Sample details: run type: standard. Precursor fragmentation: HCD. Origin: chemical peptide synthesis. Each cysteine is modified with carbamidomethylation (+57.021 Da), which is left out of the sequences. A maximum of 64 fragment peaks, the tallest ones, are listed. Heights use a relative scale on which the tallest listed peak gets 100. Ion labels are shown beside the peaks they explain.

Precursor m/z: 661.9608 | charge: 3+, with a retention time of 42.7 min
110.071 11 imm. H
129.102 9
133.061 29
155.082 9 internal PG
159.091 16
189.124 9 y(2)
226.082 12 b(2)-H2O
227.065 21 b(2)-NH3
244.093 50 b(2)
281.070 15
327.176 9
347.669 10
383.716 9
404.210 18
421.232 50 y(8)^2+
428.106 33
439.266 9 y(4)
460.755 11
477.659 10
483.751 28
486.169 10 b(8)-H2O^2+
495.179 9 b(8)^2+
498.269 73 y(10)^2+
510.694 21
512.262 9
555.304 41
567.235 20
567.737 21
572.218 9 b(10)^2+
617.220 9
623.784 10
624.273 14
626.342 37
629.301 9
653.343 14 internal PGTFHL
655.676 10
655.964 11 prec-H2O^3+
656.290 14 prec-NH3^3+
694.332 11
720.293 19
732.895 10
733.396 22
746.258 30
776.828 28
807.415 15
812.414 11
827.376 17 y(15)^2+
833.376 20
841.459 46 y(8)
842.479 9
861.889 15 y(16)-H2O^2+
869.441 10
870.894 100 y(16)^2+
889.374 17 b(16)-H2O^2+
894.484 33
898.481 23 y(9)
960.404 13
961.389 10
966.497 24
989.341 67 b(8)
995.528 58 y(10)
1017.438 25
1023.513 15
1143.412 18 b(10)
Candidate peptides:
1. DQSTCHMEPGPGTFHLLG: 90%
Chemical formula: C84H126N24O28S2
Calculated mass: 1982.8615 Da
Precursor neutral mass: 1982.861 Da
Residues whose order the peaks leave open: D1-Q2, T4-E8, P11-F14, H15-L16, L17-G18